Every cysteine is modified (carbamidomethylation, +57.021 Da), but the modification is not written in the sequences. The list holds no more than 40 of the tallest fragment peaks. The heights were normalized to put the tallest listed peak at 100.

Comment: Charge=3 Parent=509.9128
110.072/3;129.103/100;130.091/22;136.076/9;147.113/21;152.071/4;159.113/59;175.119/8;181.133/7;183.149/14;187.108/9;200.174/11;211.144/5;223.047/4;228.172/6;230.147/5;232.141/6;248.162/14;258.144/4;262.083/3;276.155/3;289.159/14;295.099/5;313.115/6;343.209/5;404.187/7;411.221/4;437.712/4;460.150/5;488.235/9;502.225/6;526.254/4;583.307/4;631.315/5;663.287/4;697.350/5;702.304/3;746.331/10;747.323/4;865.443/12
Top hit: SVQSNM(+15.99)PANGHLEK (90%)
Mods: oxidation on M6 | Formula: C62H102N20O23S | Calculated mass: 1526.7147 Da | Precursor error: +1.2 ppm | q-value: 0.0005 | Source protein: Serine protease (SPD_2068, A0A0H2ZQD7) | Location: 323-336 | Species: Streptococcus pneumoniae | Residues whose order the peaks leave open: S1-V2, Q3-M6, P7-A8, N9-L12
Peak assignments: 129.103 y(1)-H2O | 159.113 a(2) | 147.113 y(1) | 865.443 y(8) | 187.108 b(2) | 697.350 y(6) | 663.287 b(6) | 258.144 y(2)-H2O | 276.155 y(2) | 110.072 imm H

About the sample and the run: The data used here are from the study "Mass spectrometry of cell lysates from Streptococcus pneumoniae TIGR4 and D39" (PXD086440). Species listed for the study: Streptococcus pneumoniae TIGR4 and Streptococcus pneumoniae D39. The sample: strain: TIGR4; genotype: wild type; material: cell lysate; extract: size-exclusion fractions 4-5, >10 kDa, SDS-PAGE band. Enzymatic digestion was performed using trypsin. Run on Q Exactive HF.